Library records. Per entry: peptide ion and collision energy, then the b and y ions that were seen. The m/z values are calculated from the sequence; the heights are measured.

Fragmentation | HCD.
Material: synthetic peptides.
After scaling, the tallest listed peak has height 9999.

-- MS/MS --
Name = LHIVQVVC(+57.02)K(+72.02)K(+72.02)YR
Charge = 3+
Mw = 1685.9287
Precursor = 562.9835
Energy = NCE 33
idx|Peak m/z|RA|Ion
1|1096.582|6913|y(7)
2|738.414|3313|y(4)
3|690.430|7836|b(6)
4|612.824|3532|y(8)++
5|591.361|8329|b(5)
6|548.795|1983|y(7)++
7|538.298|5844|y(3)
8|463.303|2070|b(4)
9|364.234|4318|b(3)
10|338.182|4963|y(2)
11|296.184|1367|b(5)++
12|251.150|4445|b(2)
13|175.119|9999|y(1)

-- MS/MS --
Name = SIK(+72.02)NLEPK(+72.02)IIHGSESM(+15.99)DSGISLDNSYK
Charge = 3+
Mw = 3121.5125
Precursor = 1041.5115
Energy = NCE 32
idx|Peak m/z|RA|Ion
1|1842.781|992|y(17)
2|1705.722|659|y(16)
3|1690.901|159|b(14)
4|1648.701|111|y(15)
5|1488.711|186|b(26)++
6|1461.705|2514|y(25)++
7|1432.626|326|y(13)
8|1363.663|861|b(24)++
9|1361.647|3315|y(24)++
10|1345.594|590|y(12)
11|1306.642|376|b(23)++
12|1304.626|2636|y(23)++
13|1248.084|3850|y(22)++
14|1198.559|806|y(11)
15|1192.586|248|b(21)++
16|1183.563|9999|y(21)++
17|1092.528|54|b(19)++
18|1083.532|1523|y(10)
19|1034.978|354|y(19)++
20|1020.501|876|b(17)++
21|996.500|1494|y(9)
22|978.436|1943|y(18)++
23|939.478|207|y(8)
24|921.894|838|y(17)++
25|854.462|328|b(7)
26|826.394|3220|y(7)
27|757.409|889|b(6)
28|628.366|3025|b(5)
29|626.278|1723|y(5)
30|515.282|2961|b(4)
31|511.251|2423|y(4)
32|401.239|6825|b(3)
33|397.208|827|y(3)
34|310.176|633|y(2)
35|258.145|81|b(4)++
36|256.129|108|y(4)++
37|201.123|2197|b(2)
38|199.108|884|y(3)++
39|147.113|1413|y(1)

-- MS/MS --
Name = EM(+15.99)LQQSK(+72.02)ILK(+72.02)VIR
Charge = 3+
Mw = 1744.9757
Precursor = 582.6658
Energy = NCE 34
idx|Peak m/z|RA|Ion
1|1159.603|190|b(9)
2|1100.704|726|y(8)
3|1046.519|128|b(8)
4|1013.672|1277|y(7)
5|933.435|702|b(7)
6|813.556|7958|y(6)
7|733.319|629|b(6)
8|700.472|9999|y(5)
9|646.286|1177|b(5)
10|587.388|5444|y(4)
11|518.228|918|b(4)
12|390.169|501|b(3)
13|387.271|2407|y(3)
14|350.739|1017|y(5)++
15|294.197|256|y(4)++
16|288.203|1471|y(2)
17|277.085|788|b(2)
18|175.119|2954|y(1)

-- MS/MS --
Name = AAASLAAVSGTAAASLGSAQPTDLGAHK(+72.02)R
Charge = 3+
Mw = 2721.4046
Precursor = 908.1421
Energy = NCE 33
idx|Peak m/z|RA|Ion
1|1822.941|263|y(18)
2|1753.908|144|b(21)
3|1751.903|622|y(17)
4|1680.866|1177|y(16)
5|1609.829|2347|y(15)
6|1522.797|1461|y(14)
7|1409.713|5541|y(13)
8|1352.692|1733|y(12)
9|1290.672|79|y(27)++
10|1265.660|1582|y(11)
11|1211.638|149|y(25)++
12|1194.623|1893|y(10)
13|1155.096|898|y(24)++
14|1119.577|785|y(23)++
15|1084.059|1023|y(22)++
16|1066.564|9999|y(9)
17|1042.553|81|b(13)
18|1034.525|1432|y(21)++
19|991.008|733|y(20)++
20|969.511|395|y(8)
21|962.498|165|y(19)++
22|911.974|409|y(18)++
23|900.479|207|b(11)
24|876.455|529|y(17)++
25|868.464|707|y(7)
26|840.937|402|y(16)++
27|805.418|458|y(15)++
28|799.431|72|b(10)
29|761.902|134|y(14)++
30|753.437|3115|y(6)
31|742.409|202|b(9)
32|705.360|200|y(13)++
33|676.849|96|y(12)++
34|655.377|364|b(8)
35|640.353|1788|y(5)
36|597.815|86|y(10)++
37|583.331|454|y(4)
38|556.309|893|b(7)
39|533.786|699|y(9)++
40|512.294|1210|y(3)
41|485.272|1438|b(6)
42|434.735|85|y(7)++
43|414.235|1681|b(5)
44|377.222|103|y(6)++
45|375.235|774|y(2)
46|301.151|1450|b(4)
47|214.119|1346|b(3)
48|175.119|900|y(1)
49|143.081|1581|b(2)

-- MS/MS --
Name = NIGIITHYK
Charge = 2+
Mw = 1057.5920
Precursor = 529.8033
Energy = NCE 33
idx|Peak m/z|RA|Ion
1|944.556|1752|y(8)
2|831.472|9999|y(7)
3|774.451|965|y(6)
4|661.367|2416|y(5)
5|548.283|1975|y(4)
6|472.782|171|y(8)++
7|447.235|1632|y(3)
8|416.240|164|y(7)++
9|398.240|236|b(4)
10|310.176|784|y(2)
11|285.156|1661|b(3)
12|228.134|4519|b(2)
13|147.113|781|y(1)

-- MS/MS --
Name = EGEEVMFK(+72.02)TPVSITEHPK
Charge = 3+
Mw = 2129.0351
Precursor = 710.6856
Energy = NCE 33
idx|Peak m/z|RA|Ion
1|1455.784|293|y(12)
2|1308.716|571|y(11)
3|1123.498|167|b(9)
4|1108.600|3308|y(10)
5|1022.450|201|b(8)
6|1007.552|9999|y(9)
7|910.499|1172|y(8)
8|822.334|452|b(7)
9|811.431|5263|y(7)
10|793.916|270|y(13)++
11|760.371|180|b(13)++
12|728.396|390|y(12)++
13|724.399|910|y(6)
14|675.265|430|b(6)
15|654.862|165|y(11)++
16|611.315|1788|y(5)
17|554.803|397|y(10)++
18|544.225|682|b(5)
19|510.267|487|y(4)
20|504.280|1732|y(9)++
21|445.157|651|b(4)
22|406.219|127|y(7)++
23|381.224|1410|y(3)
24|316.114|1260|b(3)
25|244.166|1752|y(2)
26|187.071|1165|b(2)
27|147.113|618|y(1)

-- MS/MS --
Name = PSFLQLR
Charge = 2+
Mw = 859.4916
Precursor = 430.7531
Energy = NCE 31
idx|Peak m/z|RA|Ion
1|763.446|9999|y(6)
2|686.387|70|b(6)
3|676.414|5751|y(5)
4|573.303|99|b(5)
5|529.346|2973|y(4)
6|445.245|219|b(4)
7|416.262|1691|y(3)
8|338.711|86|y(5)++
9|332.160|616|b(3)
10|288.203|696|y(2)
11|185.092|3003|b(2)
12|175.119|1432|y(1)

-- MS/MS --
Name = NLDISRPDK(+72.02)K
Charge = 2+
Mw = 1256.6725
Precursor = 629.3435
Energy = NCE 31
idx|Peak m/z|RA|Ion
1|1143.637|58|y(9)
2|1111.574|603|b(9)
3|1030.553|8080|y(8)
4|915.526|3708|y(7)
5|911.458|5268|b(8)
6|802.442|3818|y(6)
7|715.410|972|y(5)
8|699.378|1794|b(6)
9|572.322|2519|y(9)++
10|559.309|1350|y(4)
11|515.780|3100|y(8)++
12|462.256|330|y(3)
13|458.267|1232|y(7)++
14|456.245|585|b(4)
15|347.229|9999|y(2)
16|343.161|3803|b(3)
17|228.134|7265|b(2)
18|147.113|2629|y(1)

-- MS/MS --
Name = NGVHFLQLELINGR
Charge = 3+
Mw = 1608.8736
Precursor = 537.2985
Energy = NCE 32
idx|Peak m/z|RA|Ion
1|1202.689|101|y(10)
2|1151.621|440|b(10)
3|1055.621|34|y(9)
4|1038.537|1736|b(9)
5|942.537|63|y(8)
6|909.494|1664|b(8)
7|814.478|2054|y(7)
8|796.410|4812|b(7)
9|701.394|6469|y(6)
10|670.378|256|y(11)++
11|668.352|2600|b(6)
12|572.352|9999|y(5)
13|555.267|2414|b(5)
14|519.772|601|b(9)++
15|459.267|9218|y(4)
16|455.251|674|b(8)++
17|408.199|1542|b(4)
18|398.709|1254|b(7)++
19|346.183|5795|y(3)
20|334.679|194|b(6)++
21|286.679|483|y(5)++
22|271.140|328|b(3)
23|232.140|905|y(2)
24|230.137|737|y(4)++
25|175.119|2082|y(1)
26|172.072|518|b(2)

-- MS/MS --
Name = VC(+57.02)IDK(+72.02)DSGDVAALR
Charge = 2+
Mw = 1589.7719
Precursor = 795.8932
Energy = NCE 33
idx|Peak m/z|RA|Ion
1|1331.680|6059|y(12)
2|1218.596|9999|y(11)
3|1103.569|4362|y(10)
4|903.453|8027|y(9)
5|788.426|6337|y(8)
6|701.394|2135|y(7)
7|644.373|691|y(6)
8|581.258|217|b(10)++
9|529.346|3711|y(5)
10|430.277|1843|y(4)
11|359.240|1227|y(3)
12|288.203|952|y(2)
13|175.119|2922|y(1)

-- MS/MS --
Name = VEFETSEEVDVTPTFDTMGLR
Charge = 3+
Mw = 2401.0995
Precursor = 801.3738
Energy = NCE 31
idx|Peak m/z|RA|Ion
1|1352.651|644|y(12)
2|1165.490|335|b(10)
3|1138.556|2558|y(10)
4|1050.463|655|b(9)
5|1037.508|9999|y(9)
6|951.394|1229|b(8)
7|940.456|1739|y(8)
8|839.408|1525|y(7)
9|822.352|666|b(7)
10|693.309|505|b(6)
11|692.340|2175|y(6)
12|577.313|1717|y(5)
13|519.258|2673|y(9)++
14|476.265|443|y(4)
15|376.187|248|b(3)
16|345.224|374|y(3)
17|229.118|3315|b(2)
18|175.119|8398|y(1)

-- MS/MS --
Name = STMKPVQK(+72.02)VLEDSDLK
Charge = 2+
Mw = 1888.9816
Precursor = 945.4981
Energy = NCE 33
idx|Peak m/z|RA|Ion
1|1630.799|824|b(14)
2|1570.869|438|y(13)
3|1442.774|9999|y(12)
4|1428.740|385|b(12)
5|1345.721|826|y(11)
6|1313.713|273|b(11)
7|1246.652|1188|y(10)
8|1118.594|1537|y(9)
9|1071.587|915|b(9)
10|972.518|642|b(8)
11|918.478|2102|y(8)
12|819.409|2761|y(7)
13|785.938|1277|y(13)++
14|772.402|264|b(7)
15|721.891|342|y(12)++
16|706.325|1982|y(6)
17|644.344|560|b(6)
18|577.283|1366|y(5)
19|545.275|687|b(5)
20|486.763|251|b(8)++
21|462.256|2018|y(4)
22|448.222|403|b(4)
23|375.224|400|y(3)
24|320.127|357|b(3)
25|260.197|3449|y(2)
26|189.087|1705|b(2)
27|147.113|2066|y(1)

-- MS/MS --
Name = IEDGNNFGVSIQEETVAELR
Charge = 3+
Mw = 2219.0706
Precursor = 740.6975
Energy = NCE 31
idx|Peak m/z|RA|Ion
1|1274.601|1103|b(12)
2|1187.627|289|y(10)
3|1146.543|243|b(11)
4|1074.543|3713|y(9)
5|1033.458|160|b(10)
6|946.484|3769|y(8)
7|946.427|142|b(9)
8|846.434|677|y(15)++
9|817.441|2932|y(7)
10|688.399|1867|y(6)
11|643.268|1649|b(6)
12|594.317|489|y(10)++
13|587.351|1152|y(5)
14|529.225|723|b(5)
15|488.283|5932|y(4)
16|417.246|5995|y(3)
17|358.161|1220|b(3)
18|294.179|2780|y(5)++
19|288.203|3628|y(2)
20|243.134|3811|b(2)
21|209.126|209|y(3)++
22|175.119|9999|y(1)